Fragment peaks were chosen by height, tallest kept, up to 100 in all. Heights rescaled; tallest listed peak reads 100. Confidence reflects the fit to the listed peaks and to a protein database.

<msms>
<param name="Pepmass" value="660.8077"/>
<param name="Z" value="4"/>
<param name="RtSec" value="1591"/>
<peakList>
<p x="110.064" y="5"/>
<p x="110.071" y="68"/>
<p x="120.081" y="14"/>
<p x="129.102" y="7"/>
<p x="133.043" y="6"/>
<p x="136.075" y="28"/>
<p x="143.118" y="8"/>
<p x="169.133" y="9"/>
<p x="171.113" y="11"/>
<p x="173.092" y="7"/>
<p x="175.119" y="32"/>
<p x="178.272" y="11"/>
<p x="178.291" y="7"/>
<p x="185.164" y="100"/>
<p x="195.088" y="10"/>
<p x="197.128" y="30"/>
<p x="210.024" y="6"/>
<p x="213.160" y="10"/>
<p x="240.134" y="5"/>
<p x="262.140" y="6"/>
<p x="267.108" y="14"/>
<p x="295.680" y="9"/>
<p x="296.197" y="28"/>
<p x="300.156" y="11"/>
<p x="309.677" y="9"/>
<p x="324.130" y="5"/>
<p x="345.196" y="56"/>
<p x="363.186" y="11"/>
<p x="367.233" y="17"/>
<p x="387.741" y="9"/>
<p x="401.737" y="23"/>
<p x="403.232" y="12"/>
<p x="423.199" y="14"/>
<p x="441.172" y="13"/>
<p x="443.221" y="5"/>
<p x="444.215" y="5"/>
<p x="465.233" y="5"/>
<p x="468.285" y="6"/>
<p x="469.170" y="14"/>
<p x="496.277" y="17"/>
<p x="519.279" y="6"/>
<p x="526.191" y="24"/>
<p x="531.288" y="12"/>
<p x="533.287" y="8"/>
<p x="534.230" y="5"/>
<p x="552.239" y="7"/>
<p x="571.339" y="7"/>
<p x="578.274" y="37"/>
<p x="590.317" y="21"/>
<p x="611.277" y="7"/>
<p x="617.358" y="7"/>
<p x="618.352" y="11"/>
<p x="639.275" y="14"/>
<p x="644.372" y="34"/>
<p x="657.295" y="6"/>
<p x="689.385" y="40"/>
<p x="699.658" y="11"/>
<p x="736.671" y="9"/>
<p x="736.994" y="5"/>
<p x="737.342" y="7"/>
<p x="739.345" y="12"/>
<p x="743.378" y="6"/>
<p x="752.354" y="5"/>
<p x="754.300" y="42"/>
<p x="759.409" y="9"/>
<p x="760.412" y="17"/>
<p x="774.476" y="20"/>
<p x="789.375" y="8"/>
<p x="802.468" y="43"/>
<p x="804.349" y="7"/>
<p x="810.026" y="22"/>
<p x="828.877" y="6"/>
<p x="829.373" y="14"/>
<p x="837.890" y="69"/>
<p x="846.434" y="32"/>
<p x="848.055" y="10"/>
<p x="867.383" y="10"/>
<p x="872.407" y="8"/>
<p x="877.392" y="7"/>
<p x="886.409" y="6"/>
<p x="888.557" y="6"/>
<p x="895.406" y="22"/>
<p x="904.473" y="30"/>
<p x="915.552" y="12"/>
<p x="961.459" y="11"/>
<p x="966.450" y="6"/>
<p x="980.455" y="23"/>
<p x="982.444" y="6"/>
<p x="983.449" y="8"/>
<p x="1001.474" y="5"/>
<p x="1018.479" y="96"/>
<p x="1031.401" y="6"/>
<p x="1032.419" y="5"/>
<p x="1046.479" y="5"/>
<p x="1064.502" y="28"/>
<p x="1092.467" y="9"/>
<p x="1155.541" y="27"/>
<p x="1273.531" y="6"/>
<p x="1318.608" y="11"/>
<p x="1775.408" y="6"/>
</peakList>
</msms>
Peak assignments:
110.071 immonium H
136.075 immonium Y
143.118 internal GI-CO
171.113 internal GI
175.119 y1
185.164 a2
195.088 internal HG
213.160 b2
267.108 internal EH
324.130 internal EHG
403.232 y3
423.199 internal HGID
469.170 internal SDEH
531.288 y4
578.274 y10 2+
644.372 y5
657.295 internal PTGTYH
699.658 y19 3+
759.409 y6
789.375 y14 2+
810.026 y22 3+
828.877 y15-H2O 2+
829.373 y15-NH3 2+
837.890 y15 2+
846.434 y7
886.409 y16-H2O 2+
895.406 y16 2+
961.459 y8
966.450 b9
980.455 y18 2+
1018.479 y9
1046.479 b20-H2O 2+
1155.541 y10
1318.608 y11
Match: VISDEHGIDPTGTYHGDSDLQLDR
Match confidence: confident
Close rivals: none close
Modifications: none | Calculated mass: 2639.2100 Da | Share of listed intensity explained: 49% | Cleavages seen: 16 of 23 | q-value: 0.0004 | Source protein: Tubulin beta chain (TUBB, P07437) | Protein positions: 23-46 | Species: Homo sapiens | Measured neutral mass: 2639.202 Da | Cleavage: one end was not made by the enzyme | Stretches of unproven order: V1-I2, S3-E5, G7-I8, T11-T13, L22-D23

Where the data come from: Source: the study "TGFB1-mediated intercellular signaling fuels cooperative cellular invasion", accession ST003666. The sample was prepared from Homo sapiens. Sample details: material: conditioned medium; strain: follower subpopulation. Digestion of the proteins employed trypsin. Fragment spectra were generated by HCD and measured on Thermo Orbitrap Fusion Lumos Tribrid.